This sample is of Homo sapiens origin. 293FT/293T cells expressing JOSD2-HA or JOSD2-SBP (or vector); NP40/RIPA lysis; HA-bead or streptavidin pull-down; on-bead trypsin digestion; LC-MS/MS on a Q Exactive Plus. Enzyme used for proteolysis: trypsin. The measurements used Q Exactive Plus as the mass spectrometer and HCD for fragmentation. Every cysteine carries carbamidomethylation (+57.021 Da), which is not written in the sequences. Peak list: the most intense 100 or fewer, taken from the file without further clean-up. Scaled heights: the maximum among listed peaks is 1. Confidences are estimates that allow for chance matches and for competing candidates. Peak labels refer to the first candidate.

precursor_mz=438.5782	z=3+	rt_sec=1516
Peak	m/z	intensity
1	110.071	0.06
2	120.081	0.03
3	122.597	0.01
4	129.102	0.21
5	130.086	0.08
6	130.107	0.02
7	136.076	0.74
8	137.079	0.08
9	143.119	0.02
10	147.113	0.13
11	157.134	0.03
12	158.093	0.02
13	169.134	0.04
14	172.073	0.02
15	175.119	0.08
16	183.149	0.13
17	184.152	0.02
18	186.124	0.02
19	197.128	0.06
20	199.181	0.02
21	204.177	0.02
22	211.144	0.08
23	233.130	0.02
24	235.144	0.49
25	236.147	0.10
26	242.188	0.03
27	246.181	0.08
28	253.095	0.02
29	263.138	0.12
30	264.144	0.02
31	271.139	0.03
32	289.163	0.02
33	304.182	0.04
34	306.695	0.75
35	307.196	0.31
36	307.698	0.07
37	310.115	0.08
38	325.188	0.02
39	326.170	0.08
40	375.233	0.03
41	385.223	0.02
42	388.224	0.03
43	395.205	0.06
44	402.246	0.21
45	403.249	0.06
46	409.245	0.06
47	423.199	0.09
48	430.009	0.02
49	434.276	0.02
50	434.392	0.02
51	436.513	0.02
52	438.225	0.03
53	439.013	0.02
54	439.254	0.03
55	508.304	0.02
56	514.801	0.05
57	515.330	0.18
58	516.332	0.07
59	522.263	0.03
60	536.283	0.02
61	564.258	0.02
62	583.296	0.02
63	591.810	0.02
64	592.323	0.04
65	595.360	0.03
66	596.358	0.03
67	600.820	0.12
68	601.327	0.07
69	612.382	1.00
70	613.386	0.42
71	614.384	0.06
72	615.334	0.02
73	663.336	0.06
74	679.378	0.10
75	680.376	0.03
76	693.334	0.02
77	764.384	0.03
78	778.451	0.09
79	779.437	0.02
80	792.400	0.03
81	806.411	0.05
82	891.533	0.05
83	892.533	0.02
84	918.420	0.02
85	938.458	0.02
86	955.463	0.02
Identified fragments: y1 +K (147.113), y2 +V (246.181), y3 +Y (409.245), y4 +V (508.304), y6 +GN (679.378), y7 +V (778.451), y8 +L (891.533), y9²⁺ +H (514.801), y11²⁺ +GD (600.820), b4 (423.199), b5 +L (536.283), b8 +VGN (806.411), y1-H2O (129.102), y1-NH3 (130.086), y11-H2O²⁺ (591.810), b8-NH3²⁺ (395.205), a2 (143.119), int. VGN (271.139), int. GDH (310.115), immonium H (110.071), immonium Y (136.076), y1-H2O isotope (130.107), immonium Y isotope (137.079), y11²⁺ isotope (601.327), y6 isotope (680.376), y8 isotope (892.533)
Best hit: LGDHLVGNVYVK (99%)
Calculated mass: 1312.7139 Da
Precursor error: -0.9 ppm
Bond coverage: 9 of 11
Precursor neutral mass: 1312.713 Da
Cleavage: one end was not made by the enzyme
Order not fixed by the main ion series: G2-D3, G7-N8